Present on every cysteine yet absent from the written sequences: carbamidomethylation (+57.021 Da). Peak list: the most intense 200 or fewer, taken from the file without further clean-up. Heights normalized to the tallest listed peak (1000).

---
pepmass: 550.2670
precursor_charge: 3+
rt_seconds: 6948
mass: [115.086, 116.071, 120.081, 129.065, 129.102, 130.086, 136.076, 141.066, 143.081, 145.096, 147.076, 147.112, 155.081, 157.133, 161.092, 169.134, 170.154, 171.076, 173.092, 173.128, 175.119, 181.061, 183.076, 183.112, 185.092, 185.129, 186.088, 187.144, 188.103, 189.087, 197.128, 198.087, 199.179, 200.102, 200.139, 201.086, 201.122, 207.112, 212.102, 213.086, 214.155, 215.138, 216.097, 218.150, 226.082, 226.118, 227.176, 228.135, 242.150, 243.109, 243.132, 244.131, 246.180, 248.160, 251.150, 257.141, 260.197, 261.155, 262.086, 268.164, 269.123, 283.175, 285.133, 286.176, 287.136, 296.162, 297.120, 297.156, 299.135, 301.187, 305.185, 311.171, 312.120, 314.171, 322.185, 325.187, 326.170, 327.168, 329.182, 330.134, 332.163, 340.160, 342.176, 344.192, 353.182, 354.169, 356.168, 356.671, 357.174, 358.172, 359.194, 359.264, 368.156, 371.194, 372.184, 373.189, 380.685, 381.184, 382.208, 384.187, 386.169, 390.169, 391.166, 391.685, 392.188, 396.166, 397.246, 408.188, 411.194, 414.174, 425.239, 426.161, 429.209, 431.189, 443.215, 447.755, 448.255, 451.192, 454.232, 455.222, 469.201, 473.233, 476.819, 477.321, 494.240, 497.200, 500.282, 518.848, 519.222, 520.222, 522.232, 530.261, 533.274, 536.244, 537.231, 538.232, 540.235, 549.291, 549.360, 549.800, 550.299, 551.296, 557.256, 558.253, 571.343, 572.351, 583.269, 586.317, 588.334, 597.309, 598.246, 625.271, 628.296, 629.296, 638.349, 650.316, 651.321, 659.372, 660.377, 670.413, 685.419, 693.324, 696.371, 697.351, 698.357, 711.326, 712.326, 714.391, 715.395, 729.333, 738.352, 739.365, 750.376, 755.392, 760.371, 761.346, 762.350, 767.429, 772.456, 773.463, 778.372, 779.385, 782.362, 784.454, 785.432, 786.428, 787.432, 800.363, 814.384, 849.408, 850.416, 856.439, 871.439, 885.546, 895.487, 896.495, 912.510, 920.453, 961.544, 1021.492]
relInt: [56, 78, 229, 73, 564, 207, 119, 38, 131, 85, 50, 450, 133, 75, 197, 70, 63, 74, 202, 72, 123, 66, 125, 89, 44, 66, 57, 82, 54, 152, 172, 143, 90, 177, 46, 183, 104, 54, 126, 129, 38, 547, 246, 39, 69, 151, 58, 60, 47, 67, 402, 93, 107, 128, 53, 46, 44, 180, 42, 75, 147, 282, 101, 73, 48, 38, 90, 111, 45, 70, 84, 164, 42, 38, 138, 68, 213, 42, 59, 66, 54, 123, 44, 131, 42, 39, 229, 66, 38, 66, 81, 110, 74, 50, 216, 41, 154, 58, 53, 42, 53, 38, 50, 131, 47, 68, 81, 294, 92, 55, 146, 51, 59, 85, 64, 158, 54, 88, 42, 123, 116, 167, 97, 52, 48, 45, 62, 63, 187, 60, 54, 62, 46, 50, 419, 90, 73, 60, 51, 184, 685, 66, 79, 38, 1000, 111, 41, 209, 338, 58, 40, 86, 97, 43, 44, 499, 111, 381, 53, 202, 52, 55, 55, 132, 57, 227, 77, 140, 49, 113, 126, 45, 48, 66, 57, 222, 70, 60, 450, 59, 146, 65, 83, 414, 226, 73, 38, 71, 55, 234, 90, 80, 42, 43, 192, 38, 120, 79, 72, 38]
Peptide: LEEAGGATAAQIEM[+15.9949]NK (prob. 99%)
Mods: oxidation on M14 | Formula: C67H113N19O27S | Monoisotopic mass: 1647.7774 Da | Precursor mass error: +1.1 ppm | Matched intensity: 31% | Backbone bonds with an ion: 12 of 15 | Observed mass: 1647.779 Da
Identified fragments: 129.102 y(1)-H2O, 130.086 y(1)-NH3, 147.112 y(1), 186.088 int(AGG), 215.138 a(2), 243.132 b(2), 244.131 y(2)-NH3, 261.155 y(2), 269.123 y(4)²⁺, 287.136 int(GGAT), 344.192 y(3)-CH4SO, 353.182 int(QIE-H2O), 354.169 b(3)-H2O, 371.194 int(QIE), 372.184 int(TAAQ), 373.189 int(TAAQ) iso1, 380.685 y(6)-H2O²⁺, 381.184 y(6)-H2O²⁺ iso1, 390.169 int(IEM[+15.9949]), 391.166 y(3)-NH3, 408.188 y(3), 443.215 b(4), 473.233 y(4)-CH4SO, 519.222 y(4)-H2O, 520.222 y(4)-H2O iso1, 537.231 y(4), 538.232 y(4) iso1, 557.256 b(6), 586.317 y(5)-CH4SO, 628.296 b(7), 629.296 b(7) iso1, 650.316 y(5), 651.321 y(5) iso1, 711.326 b(8)-H2O, 712.326 b(8)-H2O iso1, 729.333 b(8), 760.371 y(6)-H2O, 761.346 y(6)-NH3, 762.350 y(6)-NH3 iso1, 778.372 y(6), 782.362 b(9)-H2O, 800.363 b(9), 849.408 y(7), 850.416 y(7) iso1, 920.453 y(8), 1021.492 y(9)
Apparently also in the isolation window: TSQNVPDLVK, charge 2, m/z 550.80; its peaks: 189.087 b(2), 246.180 y(2), 359.264 y(3), 431.189 b(4), 571.343 y(5), 670.413 y(6), 784.454 y(7), 912.510 y(8)

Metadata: Origin (species): Danio rerio. The sample: material: whole brain homogenate. Enzyme: trypsin. The experiment used Q Exactive as its mass spectrometer.